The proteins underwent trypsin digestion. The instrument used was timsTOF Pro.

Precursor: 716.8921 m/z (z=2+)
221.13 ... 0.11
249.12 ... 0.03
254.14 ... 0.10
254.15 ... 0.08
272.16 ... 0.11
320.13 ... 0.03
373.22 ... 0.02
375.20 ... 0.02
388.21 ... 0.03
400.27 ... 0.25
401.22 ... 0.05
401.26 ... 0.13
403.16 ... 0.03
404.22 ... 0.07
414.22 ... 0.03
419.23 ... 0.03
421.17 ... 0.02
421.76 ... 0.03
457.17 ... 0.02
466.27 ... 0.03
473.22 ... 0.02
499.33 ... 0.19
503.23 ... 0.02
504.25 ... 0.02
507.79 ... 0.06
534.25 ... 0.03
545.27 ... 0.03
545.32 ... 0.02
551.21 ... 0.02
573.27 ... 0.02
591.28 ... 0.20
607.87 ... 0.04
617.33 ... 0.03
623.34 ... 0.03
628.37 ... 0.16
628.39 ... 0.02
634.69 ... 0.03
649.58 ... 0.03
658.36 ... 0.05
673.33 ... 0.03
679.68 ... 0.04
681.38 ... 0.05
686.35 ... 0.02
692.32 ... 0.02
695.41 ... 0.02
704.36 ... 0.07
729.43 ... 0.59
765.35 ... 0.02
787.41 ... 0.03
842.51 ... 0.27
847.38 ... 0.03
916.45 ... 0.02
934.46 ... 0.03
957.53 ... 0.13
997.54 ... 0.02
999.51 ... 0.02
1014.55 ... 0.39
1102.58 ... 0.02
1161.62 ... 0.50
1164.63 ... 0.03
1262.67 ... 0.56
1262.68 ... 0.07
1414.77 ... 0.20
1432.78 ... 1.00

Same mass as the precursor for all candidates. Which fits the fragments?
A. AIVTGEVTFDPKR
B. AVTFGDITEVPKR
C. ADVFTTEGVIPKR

B. How many b and y ions does each candidate match? 2 for A, 17 for B and 3 for C.

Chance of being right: 0.99
Explained peaks: {"b3-H2O": 254.15, "b3": 272.16, "int. FGD": 320.13, "y3": 400.27, "b4-H2O": 401.22, "b4": 419.23, "int. TFGD": 421.17, "y7 2+": 421.76, "y4": 499.33, "y9 2+": 507.79, "b6-H2O": 573.27, "b6": 591.28, "y11-NH3 2+": 623.34, "y5": 628.37, "y12 2+": 681.38, "b7-H2O": 686.35, "b7": 704.36, "y6": 729.43, "b8-H2O": 787.41, "y7": 842.51, "b9-H2O": 916.45, "b9": 934.46, "y8": 957.53, "y9-NH3": 997.54, "y9": 1014.55, "y10": 1161.62, "y11": 1262.67, "p": 1432.78}